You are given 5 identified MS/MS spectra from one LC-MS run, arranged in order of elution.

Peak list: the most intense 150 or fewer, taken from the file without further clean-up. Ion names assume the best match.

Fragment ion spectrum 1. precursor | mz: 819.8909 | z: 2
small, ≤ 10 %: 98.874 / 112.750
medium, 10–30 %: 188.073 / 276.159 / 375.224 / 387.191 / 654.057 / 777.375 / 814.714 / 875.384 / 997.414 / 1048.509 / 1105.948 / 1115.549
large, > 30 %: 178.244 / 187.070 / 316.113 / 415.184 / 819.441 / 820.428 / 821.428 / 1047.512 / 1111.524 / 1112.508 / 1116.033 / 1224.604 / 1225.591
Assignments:
187.070 → b2
188.073 → b2 isotope
276.159 → y2
316.113 → b3
375.224 → y3
387.191 → a4
415.184 → b4
1047.512 → y9-CH4SO
1048.509 → y9-CH4SO isotope
1111.524 → y9
1224.604 → y10
Peptide: DAEVLNC[+71.0371]M[+15.9949]TTVVEK, highly likely

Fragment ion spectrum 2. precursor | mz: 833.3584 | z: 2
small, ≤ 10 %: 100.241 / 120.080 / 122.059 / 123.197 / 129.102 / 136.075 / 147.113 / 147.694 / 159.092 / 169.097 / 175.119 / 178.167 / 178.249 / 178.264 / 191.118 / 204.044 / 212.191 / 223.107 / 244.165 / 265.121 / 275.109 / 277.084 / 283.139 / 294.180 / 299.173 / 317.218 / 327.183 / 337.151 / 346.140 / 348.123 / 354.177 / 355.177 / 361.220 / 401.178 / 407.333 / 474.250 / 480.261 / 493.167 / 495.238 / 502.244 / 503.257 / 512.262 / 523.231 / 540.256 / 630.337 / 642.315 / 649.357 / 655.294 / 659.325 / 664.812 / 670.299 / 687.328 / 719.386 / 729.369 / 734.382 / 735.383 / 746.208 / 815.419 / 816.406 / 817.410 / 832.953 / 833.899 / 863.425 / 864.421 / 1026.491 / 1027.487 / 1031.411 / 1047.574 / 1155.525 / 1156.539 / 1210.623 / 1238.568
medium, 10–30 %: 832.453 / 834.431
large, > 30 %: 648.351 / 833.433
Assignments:
120.080 → imm. F
136.075 → imm. Y
175.119 → y1
265.121 → a2
346.140 → b3-H2O
361.220 → y3
734.382 → y6
735.383 → y6 isotope
863.425 → y7
864.421 → y7 isotope
1026.491 → y8
1027.487 → y8 isotope
1155.525 → y9
1238.568 → y10-CH4SO
Peptide: EYAM[Oxidation]EYEPEFVSR, almost certain

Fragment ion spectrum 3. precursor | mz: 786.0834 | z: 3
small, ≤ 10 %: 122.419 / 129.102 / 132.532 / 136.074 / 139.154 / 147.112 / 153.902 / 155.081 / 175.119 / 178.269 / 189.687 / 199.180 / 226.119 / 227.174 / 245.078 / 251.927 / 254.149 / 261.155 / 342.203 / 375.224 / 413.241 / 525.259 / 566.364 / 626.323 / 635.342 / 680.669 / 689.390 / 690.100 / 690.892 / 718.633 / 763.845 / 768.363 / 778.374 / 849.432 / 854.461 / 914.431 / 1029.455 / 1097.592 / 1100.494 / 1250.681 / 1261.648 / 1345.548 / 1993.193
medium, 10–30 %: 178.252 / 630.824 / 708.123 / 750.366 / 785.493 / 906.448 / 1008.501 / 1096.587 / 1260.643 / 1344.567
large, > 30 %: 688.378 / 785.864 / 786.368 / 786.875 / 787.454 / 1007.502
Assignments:
129.102 → y1-H2O
147.112 → y1
226.119 → b2-NH3
254.149 → internal PGV
261.155 → y2
566.364 → b5
630.824 → y13 2+
635.342 → y6
750.366 → y7
849.432 → y8
906.448 → y9
1007.502 → y10
1008.501 → y10 isotope
1096.587 → b10
1097.592 → b10 isotope
1250.681 → b12
1260.643 → y13
1261.648 → y13 isotope
Peptide: NKPLLSINTDPGVTGVDSSSLNK, highly likely

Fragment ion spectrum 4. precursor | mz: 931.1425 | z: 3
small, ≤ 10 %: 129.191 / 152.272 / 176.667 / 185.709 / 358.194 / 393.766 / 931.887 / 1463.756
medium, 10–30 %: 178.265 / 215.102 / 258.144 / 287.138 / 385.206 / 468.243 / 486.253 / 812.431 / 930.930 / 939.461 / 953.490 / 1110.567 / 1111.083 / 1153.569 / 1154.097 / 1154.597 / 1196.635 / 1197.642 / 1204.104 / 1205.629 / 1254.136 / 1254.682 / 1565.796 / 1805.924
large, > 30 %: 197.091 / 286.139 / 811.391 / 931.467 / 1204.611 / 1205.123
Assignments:
197.091 → b2-H2O
215.102 → b2
258.144 → a3
286.139 → b3
385.206 → b4
468.243 → b5-H2O
486.253 → b5
811.391 → y6
1153.569 → y20 2+
1196.635 → y10
1197.642 → y10 isotope
1204.104 → y21 2+
1204.611 → y21 2+ isotope
1205.123 → y21 2+ 2nd isotope
1205.629 → y21 2+ 3rd isotope
1805.924 → y15
Peptide: [Acetyl]-TAAVTSSNIVLETHESGIKPYFEQK, highly likely

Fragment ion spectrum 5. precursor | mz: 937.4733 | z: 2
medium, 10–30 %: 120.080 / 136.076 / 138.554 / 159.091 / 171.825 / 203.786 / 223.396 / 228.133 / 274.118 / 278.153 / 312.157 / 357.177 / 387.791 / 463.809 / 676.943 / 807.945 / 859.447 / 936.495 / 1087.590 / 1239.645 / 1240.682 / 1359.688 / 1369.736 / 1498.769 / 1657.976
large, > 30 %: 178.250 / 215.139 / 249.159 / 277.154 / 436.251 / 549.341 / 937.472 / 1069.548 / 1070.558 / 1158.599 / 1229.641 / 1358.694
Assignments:
120.080 → imm. F
136.076 → imm. Y
159.091 → imm. W
215.139 → a2
312.157 → b3-H2O
549.341 → y5
937.472 → precursor 2+
1069.548 → y9-H2O
1070.558 → y9-H2O isotope
1087.590 → y9
1158.599 → y10
1229.641 → y11
1358.694 → y12
1359.688 → y12 isotope
Peptide: ELSWEAADLFYFALAK, highly likely

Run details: Experimental condition: organism: Saccharomyces cerevisiae. The proteins were cleaved with trypsin. Fragmentation used: HCD.